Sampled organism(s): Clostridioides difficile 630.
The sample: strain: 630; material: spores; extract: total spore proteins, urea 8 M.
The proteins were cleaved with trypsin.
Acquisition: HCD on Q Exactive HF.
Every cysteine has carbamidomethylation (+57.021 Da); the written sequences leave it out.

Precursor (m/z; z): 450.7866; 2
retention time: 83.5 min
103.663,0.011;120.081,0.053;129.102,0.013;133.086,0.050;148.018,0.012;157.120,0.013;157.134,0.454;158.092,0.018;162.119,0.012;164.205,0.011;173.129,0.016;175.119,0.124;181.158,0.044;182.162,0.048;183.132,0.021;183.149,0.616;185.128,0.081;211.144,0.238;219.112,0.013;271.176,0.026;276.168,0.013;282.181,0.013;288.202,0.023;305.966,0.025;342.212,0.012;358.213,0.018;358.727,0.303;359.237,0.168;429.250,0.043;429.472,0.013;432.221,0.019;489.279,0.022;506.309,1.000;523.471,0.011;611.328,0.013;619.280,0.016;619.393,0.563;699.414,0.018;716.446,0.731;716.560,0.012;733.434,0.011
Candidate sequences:
#1 ALPLFALR - 99%
Formula: C44H73N11O9 | Calculated mass: 899.5593 Da | Precursor error: -0.7 ppm | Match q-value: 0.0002 | Source protein: Bifunctional carbon monoxide dehydrogenase/acetyl-CoA synthase, delta subunit (CD630_07260, Q189S0) | Taxon: Clostridioides difficile | Order not shown by the fragments: A1-L2
Peak labels:
103.663,0.011 <unassigned>;120.081,0.053 <imm. F>;129.102,0.013 <unassigned>;133.086,0.050 <unassigned>;148.018,0.012 <unassigned>;157.120,0.013 <unassigned>;157.134,0.454 <a2>;158.092,0.018 <y1-NH3>;162.119,0.012 <unassigned>;164.205,0.011 <unassigned>;173.129,0.016 <unassigned>;175.119,0.124 <y1>;181.158,0.044 <unassigned>;182.162,0.048 <unassigned>;183.132,0.021 <unassigned>;183.149,0.616 <int LP-CO>;185.128,0.081 <b2>;211.144,0.238 <int LP>;219.112,0.013 <int FA>;271.176,0.026 <y2-NH3>;276.168,0.013 <unassigned>;282.181,0.013 <b3>;288.202,0.023 <y2>;305.966,0.025 <unassigned>;342.212,0.012 <y3-NH3>;358.213,0.018 <int PLF>;358.727,0.303 <y6^2>;359.237,0.168 <y3>;429.250,0.043 <int PLFA>;429.472,0.013 <unassigned>;432.221,0.019 <unassigned>;489.279,0.022 <y4-NH3>;506.309,1.000 <y4>;523.471,0.011 <unassigned>;611.328,0.013 <unassigned>;619.280,0.016 <unassigned>;619.393,0.563 <y5>;699.414,0.018 <y6-NH3>;716.446,0.731 <y6>;716.560,0.012 <unassigned>;733.434,0.011 <unassigned>